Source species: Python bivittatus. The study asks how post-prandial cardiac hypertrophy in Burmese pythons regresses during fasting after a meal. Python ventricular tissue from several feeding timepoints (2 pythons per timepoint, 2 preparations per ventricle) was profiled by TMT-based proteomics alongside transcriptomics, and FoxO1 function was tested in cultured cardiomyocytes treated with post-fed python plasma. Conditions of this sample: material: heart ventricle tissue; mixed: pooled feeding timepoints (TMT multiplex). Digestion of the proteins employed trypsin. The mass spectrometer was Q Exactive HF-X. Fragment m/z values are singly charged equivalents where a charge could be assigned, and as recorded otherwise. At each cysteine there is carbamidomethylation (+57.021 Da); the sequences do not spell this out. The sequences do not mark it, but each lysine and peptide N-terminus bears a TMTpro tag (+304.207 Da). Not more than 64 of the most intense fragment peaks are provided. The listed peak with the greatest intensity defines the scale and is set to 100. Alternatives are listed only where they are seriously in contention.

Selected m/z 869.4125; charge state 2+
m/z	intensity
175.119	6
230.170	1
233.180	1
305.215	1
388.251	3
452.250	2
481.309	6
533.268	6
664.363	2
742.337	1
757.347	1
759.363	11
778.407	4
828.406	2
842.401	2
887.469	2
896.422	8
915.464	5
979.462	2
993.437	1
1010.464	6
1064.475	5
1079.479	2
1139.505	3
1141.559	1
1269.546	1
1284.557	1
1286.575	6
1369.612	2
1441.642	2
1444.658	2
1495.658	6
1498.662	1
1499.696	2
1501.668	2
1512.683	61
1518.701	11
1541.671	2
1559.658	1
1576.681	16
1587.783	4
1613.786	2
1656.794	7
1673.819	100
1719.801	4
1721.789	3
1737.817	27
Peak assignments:
- y1, 175.119
- whole tag, 305.215
- b1, 452.250
- y4, 533.268
- b3-CH4SO, 664.363
- y6-NH3, 742.337
- y6, 759.363
- b4-CH4SO, 778.407
- b4, 842.401
- y7, 896.422
- b5-CH4SO, 915.464
- b5, 979.462
- y8-NH3, 993.437
- y8, 1010.464
- y9, 1139.505
- b7-CH4SO, 1141.559
- y10-NH3, 1269.546
- y10, 1286.575
- precursor, 1737.817
ID: M[+15.9949]FQ[+0.9840]NHPETQER, firm
Modified residues: oxidation on M1 and deamidation on Q3 | Monoisotopic mass: 1736.8113 Da | Precursor error: -0.5 ppm | Cleavages seen: 7 of 10 | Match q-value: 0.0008 | Source protein: Myoglobin (MB, A0A9F2N9H4) | Organism: Python bivittatus